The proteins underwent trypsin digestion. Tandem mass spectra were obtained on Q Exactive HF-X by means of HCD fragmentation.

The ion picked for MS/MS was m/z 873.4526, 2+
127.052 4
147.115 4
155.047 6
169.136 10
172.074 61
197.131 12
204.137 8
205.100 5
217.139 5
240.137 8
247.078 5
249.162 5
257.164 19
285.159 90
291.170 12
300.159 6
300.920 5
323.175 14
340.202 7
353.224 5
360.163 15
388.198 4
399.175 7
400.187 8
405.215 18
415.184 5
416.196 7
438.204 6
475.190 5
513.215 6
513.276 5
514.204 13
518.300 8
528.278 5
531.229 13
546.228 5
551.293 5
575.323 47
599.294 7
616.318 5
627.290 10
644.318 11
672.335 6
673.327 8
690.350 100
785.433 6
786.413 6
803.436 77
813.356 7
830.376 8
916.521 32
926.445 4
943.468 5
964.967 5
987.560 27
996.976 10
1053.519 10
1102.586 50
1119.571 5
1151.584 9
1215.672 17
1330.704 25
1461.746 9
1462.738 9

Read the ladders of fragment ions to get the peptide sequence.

Precursor record: m/z 873.4526 | charge 2+ | neutral mass 1744.891 Da.

From the C-terminus, the y series, with water plus one proton (19.018) as its origin:
y1 147.115: +128.097 = K
y2 204.137: +57.022 = G
y3 291.170: +87.033 = S
y4 405.215: +114.045 = N
y5 518.300: +113.085 = L/I
y6 575.323: +57.023 = G
y7 690.350: +115.027 = D
y8 803.436: +113.086 = L/I
y9 916.521: +113.085 = L/I
y10 987.560: +71.039 = A
y11 1102.586: +115.026 = D
y12 1215.672: +113.086 = L/I
y13 1330.704: +115.032 = D
y14 1461.746: +131.042 = M
Step from the final y ion to the whole peptide (MH+): 284.15 = a gap, perhaps Q + R

In the b series, reading runs from the N-terminus and begins at a proton (1.007):
b2 172.074: +171.067 = a gap, perhaps G + N
b3 285.159: +113.085 = L/I
b5 531.229: +246.070 = a gap, perhaps D + M
b6 644.318: +113.089 = L/I
b8 830.376: +186.058 = a gap, perhaps A + D, or E + G
b9 943.468: +113.092 = L/I

Result: <171.067>LMDLDALLDGLNSGK, incomplete where a mass is shown. Read L as L or I.

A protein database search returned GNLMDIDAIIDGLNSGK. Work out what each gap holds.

171.067 Da is GN, whose residues add up to 171.064.
Peptide mass: 1744.867 Da (calculated).

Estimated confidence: 99%
Peak identities: y1 (147.115); y2 (204.137); y3 (291.170); y4 (405.215); y5 (518.300); y6 (575.323); y7 (690.350); y8 (803.436); y9 (916.521); y10 (987.560); y11 (1102.586); y12 (1215.672); y13 (1330.704); y14 (1461.746); b2 (172.074); b3 (285.159); b5 (531.229); b6 (644.318); b8 (830.376); b9 (943.468); y7-H2O (672.335); y7-NH3 (673.327); y8-H2O (785.433); y8-NH3 (786.413); b2-NH3 (155.047); b4-NH3 (399.175); b5-H2O (513.215); b5-NH3 (514.204); b6-NH3 (627.290); b8-NH3 (813.356); b9-NH3 (926.445); a3 (257.164); a6 (616.318); int MD (247.078); int IDA (300.159); int LMD (360.163); int DGLN (400.187); int MDID (475.190); y14 isotope (1462.738)